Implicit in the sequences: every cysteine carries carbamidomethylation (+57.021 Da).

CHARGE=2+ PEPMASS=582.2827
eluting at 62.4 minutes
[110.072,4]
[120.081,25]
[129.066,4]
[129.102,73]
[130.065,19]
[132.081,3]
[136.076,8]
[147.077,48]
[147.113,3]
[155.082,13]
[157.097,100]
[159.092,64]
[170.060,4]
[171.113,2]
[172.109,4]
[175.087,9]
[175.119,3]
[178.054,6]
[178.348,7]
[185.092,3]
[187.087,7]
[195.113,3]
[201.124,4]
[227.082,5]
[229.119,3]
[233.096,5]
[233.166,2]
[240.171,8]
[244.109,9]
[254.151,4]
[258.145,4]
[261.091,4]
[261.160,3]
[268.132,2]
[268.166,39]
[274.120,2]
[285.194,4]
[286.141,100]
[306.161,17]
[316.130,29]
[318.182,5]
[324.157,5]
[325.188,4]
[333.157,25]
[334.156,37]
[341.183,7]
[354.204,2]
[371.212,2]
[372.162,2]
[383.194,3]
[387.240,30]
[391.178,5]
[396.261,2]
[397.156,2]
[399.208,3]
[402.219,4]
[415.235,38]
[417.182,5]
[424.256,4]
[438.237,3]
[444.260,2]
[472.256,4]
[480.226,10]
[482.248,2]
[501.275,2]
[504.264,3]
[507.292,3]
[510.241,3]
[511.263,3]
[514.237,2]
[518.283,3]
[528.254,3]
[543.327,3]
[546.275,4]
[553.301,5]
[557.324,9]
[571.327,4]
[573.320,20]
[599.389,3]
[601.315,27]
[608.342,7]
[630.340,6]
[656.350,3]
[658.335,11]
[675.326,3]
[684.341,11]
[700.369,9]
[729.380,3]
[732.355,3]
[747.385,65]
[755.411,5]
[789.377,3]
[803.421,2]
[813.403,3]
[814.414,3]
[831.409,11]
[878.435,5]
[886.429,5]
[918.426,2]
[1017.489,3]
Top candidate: GVEMPGLFWGA
P(correct): 99%
Mods: none
Formula: C55H78N12O14S
Theoretical neutral mass: 1162.5481 Da
Share of listed intensity explained: 70%
Residues whose order the peaks leave open: G1-V2, G6-L7, G10-A11
Peak labels: imm F at 120.081, y2-H2O at 129.066, a2 at 129.102, y2 at 147.077, internal PG at 155.082, b2 at 157.097, imm W at 159.092, internal GL at 171.113, internal VE-CO at 201.124, internal VE at 229.119, internal EM-CO at 233.096, internal LF-CO at 233.166, internal WG at 244.109, a3 at 258.145, internal EM at 261.091, internal LF at 261.160, b3-H2O at 268.132, internal PGL at 268.166, b3 at 286.141, internal FW-CO at 306.161, internal GLF at 318.182, y3 at 333.157, internal FW at 334.156, internal FWG at 391.178, internal MPGL at 399.208, internal PGLF at 415.235, b4 at 417.182, y4 at 480.226, internal GLFW at 504.264, b5 at 514.237, internal PGLFW at 601.315, a7 at 656.350, internal PGLFWG at 658.335, b7 at 684.341, y7 at 747.385, b8-H2O at 813.403, b8 at 831.409, b9 at 1017.489

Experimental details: The sample was sourced from Arabidopsis thaliana. Conditions of this sample: material: whole seedlings; time: 11 days old. The proteins had been digested by trypsin. Run on Orbitrap Fusion Lumos, fragmented with HCD.